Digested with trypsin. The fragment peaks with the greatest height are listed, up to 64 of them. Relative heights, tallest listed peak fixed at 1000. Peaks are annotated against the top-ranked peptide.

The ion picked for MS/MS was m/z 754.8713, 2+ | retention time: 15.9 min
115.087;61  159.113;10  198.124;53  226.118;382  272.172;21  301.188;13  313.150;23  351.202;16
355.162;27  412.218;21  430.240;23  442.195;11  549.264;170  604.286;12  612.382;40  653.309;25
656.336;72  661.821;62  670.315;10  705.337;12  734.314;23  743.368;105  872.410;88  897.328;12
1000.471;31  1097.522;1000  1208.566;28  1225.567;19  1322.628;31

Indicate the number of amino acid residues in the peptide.
Number of residues: 14.

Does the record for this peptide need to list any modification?
No modifications to list.

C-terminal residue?
R, that is, arginine.

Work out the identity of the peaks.
1097.522 y10
226.118 internal PQ
549.264 y10++
743.368 y7
872.410 y8
656.336 y6
661.821 y12++
198.124 internal PQ-CO
1322.628 y12
1000.471 y9
355.162 internal PQE
653.309 y12-NH3++
313.150 internal SPQ
430.240 y4
272.172 y2
412.218 b4
604.286 y11-H2O++
705.337 y13++
442.195 internal PQES
159.113 a2

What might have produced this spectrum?
VSPQPQESPESAPR [99%]

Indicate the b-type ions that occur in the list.
b4.

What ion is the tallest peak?
That's y10 at m/z 1097.522, in other words the last 10 residues (PQESPESAPR), charge 1+.